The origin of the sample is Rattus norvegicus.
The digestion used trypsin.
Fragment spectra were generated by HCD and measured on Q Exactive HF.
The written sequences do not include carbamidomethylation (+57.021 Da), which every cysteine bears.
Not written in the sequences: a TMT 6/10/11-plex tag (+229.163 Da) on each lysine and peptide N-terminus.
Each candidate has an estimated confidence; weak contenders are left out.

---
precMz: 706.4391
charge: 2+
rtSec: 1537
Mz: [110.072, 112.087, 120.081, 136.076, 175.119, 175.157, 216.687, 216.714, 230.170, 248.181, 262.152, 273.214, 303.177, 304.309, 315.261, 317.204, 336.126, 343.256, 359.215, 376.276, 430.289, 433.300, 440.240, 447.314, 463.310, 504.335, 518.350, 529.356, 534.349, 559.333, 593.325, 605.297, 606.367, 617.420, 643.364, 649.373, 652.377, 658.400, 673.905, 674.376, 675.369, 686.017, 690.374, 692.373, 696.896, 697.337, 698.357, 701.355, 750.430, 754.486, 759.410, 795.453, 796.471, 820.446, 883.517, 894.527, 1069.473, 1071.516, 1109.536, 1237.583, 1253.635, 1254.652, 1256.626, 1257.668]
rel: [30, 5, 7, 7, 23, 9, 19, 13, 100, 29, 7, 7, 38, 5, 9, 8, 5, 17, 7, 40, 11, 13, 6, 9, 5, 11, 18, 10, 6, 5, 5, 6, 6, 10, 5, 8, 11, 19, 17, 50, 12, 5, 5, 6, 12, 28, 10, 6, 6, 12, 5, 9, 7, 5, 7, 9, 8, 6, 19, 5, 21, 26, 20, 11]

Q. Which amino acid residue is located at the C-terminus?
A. Lysine, i.e. K.

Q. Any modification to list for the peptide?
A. No, none to report.

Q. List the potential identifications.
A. SIVEHVAAK
ID confidence: confident
Other possibilities: none found

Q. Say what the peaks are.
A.
110.072 → immonium H
230.170 → whole tag
317.204 → b1
376.276 → y1
430.289 → b2
447.314 → y2
518.350 → y3
529.356 → b3
617.420 → y4
658.400 → b4
754.486 → y5
795.453 → b5
883.517 → y6
894.527 → b6

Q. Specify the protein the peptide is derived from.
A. Phosphoserine phosphatase (Psph, Q5M819), residues 114 to 122.

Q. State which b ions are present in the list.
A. b1, b2, b3, b4, b5 and b6.